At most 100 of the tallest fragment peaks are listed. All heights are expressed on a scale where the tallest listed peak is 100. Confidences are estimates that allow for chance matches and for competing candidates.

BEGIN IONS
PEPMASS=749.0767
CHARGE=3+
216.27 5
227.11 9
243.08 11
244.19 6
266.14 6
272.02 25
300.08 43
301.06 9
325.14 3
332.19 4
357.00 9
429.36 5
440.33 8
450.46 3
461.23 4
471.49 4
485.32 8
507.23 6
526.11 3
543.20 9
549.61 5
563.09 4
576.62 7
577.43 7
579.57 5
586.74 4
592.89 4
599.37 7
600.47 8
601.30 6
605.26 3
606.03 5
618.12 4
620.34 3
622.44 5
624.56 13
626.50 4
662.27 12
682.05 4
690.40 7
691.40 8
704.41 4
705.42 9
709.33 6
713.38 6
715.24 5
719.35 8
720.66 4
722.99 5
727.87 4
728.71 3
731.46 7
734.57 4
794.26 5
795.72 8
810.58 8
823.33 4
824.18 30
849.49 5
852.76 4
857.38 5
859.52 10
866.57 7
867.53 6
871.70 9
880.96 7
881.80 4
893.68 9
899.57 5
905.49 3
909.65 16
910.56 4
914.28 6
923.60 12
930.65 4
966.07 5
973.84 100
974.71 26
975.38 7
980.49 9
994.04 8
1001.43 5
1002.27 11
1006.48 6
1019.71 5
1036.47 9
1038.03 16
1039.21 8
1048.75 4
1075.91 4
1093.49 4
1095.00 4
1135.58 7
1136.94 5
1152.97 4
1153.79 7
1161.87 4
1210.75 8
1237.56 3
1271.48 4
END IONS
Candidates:
1. [Carbamidomethyl]-LEGQDPLLGLPPRVEIEANK: 70%
2. other: 30%
Observed mass: 2244.208 Da
Fragment matches: 243.08: y2-H2O or b4^2+; 300.08: b2; 332.19: y3; 357.00: b3; 461.23: y4; 485.32: b4; 600.47: b5; 624.56: y11-H2O^2+ or y17-H2O^3+; 662.27: y12^2+; 810.58: b7; 905.49: b8-H2O; 923.60: b8; 973.84: y18^2+; 980.49: b9; 1038.03: y19^2+; 1093.49: b10

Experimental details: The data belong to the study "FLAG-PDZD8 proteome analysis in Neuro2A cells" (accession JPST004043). The sample was taken from Mus musculus. Experimental condition: strain: Neuro2A; material: anti-FLAG immunoprecipitate from whole cell extract; extract: anti-FLAG affinity purification, SDS-PAGE. The proteins had been digested by trypsin. Spectrometer: LTQ Orbitrap. The fragment scans are low resolution (about ±0.5 m/z).